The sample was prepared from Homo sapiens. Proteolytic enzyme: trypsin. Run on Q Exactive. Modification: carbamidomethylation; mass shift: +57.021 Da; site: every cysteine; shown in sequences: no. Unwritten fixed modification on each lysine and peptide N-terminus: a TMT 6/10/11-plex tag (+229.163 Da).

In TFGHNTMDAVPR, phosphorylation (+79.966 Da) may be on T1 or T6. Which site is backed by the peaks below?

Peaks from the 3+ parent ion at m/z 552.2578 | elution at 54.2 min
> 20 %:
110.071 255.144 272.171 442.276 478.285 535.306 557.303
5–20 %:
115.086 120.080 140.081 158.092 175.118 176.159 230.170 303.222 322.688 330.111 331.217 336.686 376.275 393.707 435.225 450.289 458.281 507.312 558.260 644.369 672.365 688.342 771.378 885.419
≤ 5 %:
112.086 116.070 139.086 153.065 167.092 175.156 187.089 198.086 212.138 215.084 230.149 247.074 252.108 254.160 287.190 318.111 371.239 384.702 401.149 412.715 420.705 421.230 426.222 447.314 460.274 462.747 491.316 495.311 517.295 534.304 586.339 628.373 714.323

The modified residue is T6: TFGHNT[+79.9663]MDAVPR. The modification must be on T6, not on T1, to fit b1 at 331.217, b2 at 478.285 and b3 at 535.306.

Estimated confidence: secure
Fragment annotation: imm. H = 110.071; b3 = 535.306; y4 = 442.276; y2-NH3 = 255.144; y2 = 272.171; b2 = 478.285; y5 = 557.303; whole tag = 230.170; b1 = 331.217; y6 = 688.342; y1 = 175.118; b4^2 = 336.686; a4 = 644.369; y7-H3PO4 = 771.378; y8-H3PO4 = 885.419; a2 = 450.289; b6-H3PO4^2 = 435.225; b4 = 672.365; b5^2 = 393.707; b8-H3PO4^2 = 558.260; a3 = 507.312; a1 = 303.222; imm. F = 120.080; y1-NH3 = 158.092; internal MDA = 318.111; y3 = 371.239; imm. R-NH3 = 112.086; internal HN = 252.108; internal MD = 247.074; b3-H2O = 517.295; b2-H2O = 460.274; b5-H2O^2 = 384.702; y2-H2O = 254.160